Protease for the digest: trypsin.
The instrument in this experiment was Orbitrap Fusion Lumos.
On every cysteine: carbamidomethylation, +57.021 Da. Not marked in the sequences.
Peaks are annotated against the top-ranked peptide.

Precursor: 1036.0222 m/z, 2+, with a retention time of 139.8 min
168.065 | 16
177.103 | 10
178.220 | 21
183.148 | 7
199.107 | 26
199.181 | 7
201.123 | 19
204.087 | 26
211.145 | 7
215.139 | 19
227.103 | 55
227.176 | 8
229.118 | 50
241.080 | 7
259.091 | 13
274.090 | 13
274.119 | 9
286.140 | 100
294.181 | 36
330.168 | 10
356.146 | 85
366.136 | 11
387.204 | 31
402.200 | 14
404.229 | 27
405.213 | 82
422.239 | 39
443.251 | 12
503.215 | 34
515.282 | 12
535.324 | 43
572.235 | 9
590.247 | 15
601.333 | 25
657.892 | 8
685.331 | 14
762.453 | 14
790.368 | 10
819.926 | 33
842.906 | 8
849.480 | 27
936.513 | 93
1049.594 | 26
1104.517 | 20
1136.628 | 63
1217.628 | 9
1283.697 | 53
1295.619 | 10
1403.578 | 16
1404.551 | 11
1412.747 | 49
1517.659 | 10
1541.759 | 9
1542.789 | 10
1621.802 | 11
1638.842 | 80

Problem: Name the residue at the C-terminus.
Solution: Lysine, symbol K.

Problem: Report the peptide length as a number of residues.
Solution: Residue count: 18.

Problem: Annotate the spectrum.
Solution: y2 +FK = 294.181 | y3 +Q = 422.239 | y4 +I = 535.324 | y6 +NI = 762.453 | y7 +S = 849.480 | y8 +S = 936.513 | y9 +I = 1049.594 | y10 +S = 1136.628 | y11 +F = 1283.697 | y12 +E = 1412.747 | y14 +PE = 1638.842 | y14^2 = 819.926 | b2 +LD = 229.118 | b3 +G = 286.140 | y3-H2O = 404.229 | y3-NH3 = 405.213 | y14-NH3 = 1621.802 | a2 = 201.123 | int PE-CO = 199.107 | int II-CO = 199.181 | int PE = 227.103 | int II = 227.176 | int EE-H2O = 241.080 | int EE = 259.091 | int PEE = 356.146 | int ISSN = 402.200 | int FPEE = 503.215 | int PEEFS = 590.247

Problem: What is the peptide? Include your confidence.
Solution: LDGFPEEFSISSNIIQFK, 99%

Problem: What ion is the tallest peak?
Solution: The peak at m/z 286.140 is the ion b3, which here means the first 3 residues (LDG), charge 1+.

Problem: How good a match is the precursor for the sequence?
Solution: The error is -0.5 ppm, given a calculated m/z of 1036.0228.

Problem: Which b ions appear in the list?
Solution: b2 and b3.

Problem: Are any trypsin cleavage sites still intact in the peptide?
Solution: Count: 0.